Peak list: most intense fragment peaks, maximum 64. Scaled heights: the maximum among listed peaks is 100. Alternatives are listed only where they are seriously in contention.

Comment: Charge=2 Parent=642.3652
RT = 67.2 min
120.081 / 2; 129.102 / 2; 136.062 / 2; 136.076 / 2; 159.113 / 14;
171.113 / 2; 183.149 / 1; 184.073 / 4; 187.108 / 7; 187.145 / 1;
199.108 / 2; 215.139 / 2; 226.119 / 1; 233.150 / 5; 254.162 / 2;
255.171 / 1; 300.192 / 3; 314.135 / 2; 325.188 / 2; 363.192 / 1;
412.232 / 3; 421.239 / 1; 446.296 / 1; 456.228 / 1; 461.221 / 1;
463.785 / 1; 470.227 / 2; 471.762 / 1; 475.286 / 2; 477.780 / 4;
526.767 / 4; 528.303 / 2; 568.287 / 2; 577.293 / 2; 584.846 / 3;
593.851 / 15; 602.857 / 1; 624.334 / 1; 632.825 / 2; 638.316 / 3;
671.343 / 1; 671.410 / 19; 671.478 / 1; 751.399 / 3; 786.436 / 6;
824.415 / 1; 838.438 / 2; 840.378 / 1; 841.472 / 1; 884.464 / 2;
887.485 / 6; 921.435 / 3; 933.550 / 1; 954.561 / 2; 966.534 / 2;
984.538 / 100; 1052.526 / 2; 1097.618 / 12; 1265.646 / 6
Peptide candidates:
1) SVIPTDPQVLSK, 0.99
PTMs: none
Precursor mass error: +2.0 ppm
Matched intensity: 66%
Cleavages seen: 6 of 11
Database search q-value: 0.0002
Protein: Intraflagellar transport protein 88 homolog (IFT88, Q13099)
Precursor neutral mass: 1282.716 Da
Residues whose order the peaks leave open: S1-V2, P7-Q8, V9-K12
Assignments: y1-H2O 129.10, a2 159.11, PT-CO internal 171.11, b2 187.11, PT internal 199.11, PQ internal 226.12, b3 300.19, PTD internal 314.14, PQV internal 325.19, y4 446.30, PTDPQV internal 638.32, y6 671.41, y7 786.44, b8 838.44, y8 887.49, y9-H2O 966.53, y9 984.54, y10 1097.62

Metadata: Sampled organism(s): Homo sapiens. Recorded for this sample: material: primary tumor tissue (colon); clinical group: gastrointestinal stromal tumor; extract: HLA class I peptides (W6/32 immunoprecipitation). Protease treatment was omitted before the peptides were measured. Spectra from Orbitrap Ascend.